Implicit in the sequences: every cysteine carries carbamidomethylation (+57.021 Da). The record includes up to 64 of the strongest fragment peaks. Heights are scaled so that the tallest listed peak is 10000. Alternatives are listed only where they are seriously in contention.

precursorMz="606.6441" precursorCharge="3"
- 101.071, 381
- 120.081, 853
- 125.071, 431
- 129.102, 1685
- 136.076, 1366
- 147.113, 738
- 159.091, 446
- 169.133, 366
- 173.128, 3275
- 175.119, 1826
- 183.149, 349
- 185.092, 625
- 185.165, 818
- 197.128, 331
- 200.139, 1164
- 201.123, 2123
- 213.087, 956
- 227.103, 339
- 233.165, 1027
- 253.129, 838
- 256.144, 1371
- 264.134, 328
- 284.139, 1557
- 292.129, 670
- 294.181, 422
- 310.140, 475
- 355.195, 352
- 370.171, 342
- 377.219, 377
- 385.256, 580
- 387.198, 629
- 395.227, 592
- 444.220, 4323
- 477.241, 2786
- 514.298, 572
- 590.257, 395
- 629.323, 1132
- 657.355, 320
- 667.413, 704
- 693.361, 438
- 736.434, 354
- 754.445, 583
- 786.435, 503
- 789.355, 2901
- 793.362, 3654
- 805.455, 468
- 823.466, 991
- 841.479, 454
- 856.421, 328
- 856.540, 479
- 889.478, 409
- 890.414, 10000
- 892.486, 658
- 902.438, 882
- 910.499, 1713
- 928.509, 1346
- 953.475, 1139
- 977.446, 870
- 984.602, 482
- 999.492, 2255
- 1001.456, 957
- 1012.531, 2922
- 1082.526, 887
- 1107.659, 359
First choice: TVAKPVASSSPWYGPDR
Chance of being right: 99%
Mods: none; Monoisotopic mass: 1816.9108 Da; Precursor error: -0.2 ppm; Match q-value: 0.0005; Precursor neutral mass: 1816.910 Da
Identified fragments:
136.08: Y immonium
159.09: W immonium
169.13: int PV-CO
173.13: a2
175.12: y1
185.09: int SP
197.13: int PV
200.14: int AK
201.12: b2
213.09: int PD
256.14: int PW-CO
284.14: int PW
355.20: int PVAS
370.17: y3-NH3
387.20: y3
444.22: y4
590.26: y5-NH3
667.41: b7
736.43: b8-H2O
754.45: b8
793.36: y6
823.47: b9-H2O
841.48: b9
890.41: y7
910.50: b10-H2O
928.51: b10
977.45: y8

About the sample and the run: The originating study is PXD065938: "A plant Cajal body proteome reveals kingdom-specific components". The sample was taken from Nicotiana benthamiana. The sample: material: leaf nuclear fractions and isolated Cajal bodies; extract: fluorescence-activated sorted nuclei and particles, crosslink reversed; method: label-free, Orbitrap Exploris 480, top20 HCD; pooled peak list. Peptides were generated by digestion with trypsin. Multiply charged fragments may be listed at their singly charged m/z, since the data were charge-deconvoluted.